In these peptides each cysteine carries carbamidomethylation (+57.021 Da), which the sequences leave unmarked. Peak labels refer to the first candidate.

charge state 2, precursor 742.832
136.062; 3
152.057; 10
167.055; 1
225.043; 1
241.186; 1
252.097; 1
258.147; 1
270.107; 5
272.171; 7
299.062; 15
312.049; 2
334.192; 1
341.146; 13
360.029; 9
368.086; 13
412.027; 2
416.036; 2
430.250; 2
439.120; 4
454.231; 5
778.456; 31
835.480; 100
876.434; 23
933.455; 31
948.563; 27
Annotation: y2 (272.171), y8 (876.434), y9 (933.455), b3 (368.086), b4 (439.120), y8-H3PO4 (778.456), y9-H3PO4 (835.480), y10-H3PO4 (948.563), b3-H3PO4 (270.107), b4-H3PO4 (341.146), b5-H3PO4 (454.231)
Peptide call: S(ph)AEALGPGALVS(ph)PR
Est. probability: 90%
Modifications: phosphorylation on S1 and phosphorylation on S12; Molecular formula: C57H99N17O25P2; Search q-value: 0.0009; Protein match: Rho GTPase-activating protein 23 (Arhgap23, Q69ZH9); Measured neutral mass: 1483.649 Da; Residues whose order the peaks leave open: S1-E3, P7-S12, P13-R14

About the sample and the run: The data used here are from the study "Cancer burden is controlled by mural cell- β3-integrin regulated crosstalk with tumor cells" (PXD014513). Sampled organism(s): Mus musculus. Conditions of this sample: extract: TiO2 phosphopeptide enrichment. Digested with trypsin. Recorded on Q Exactive Plus.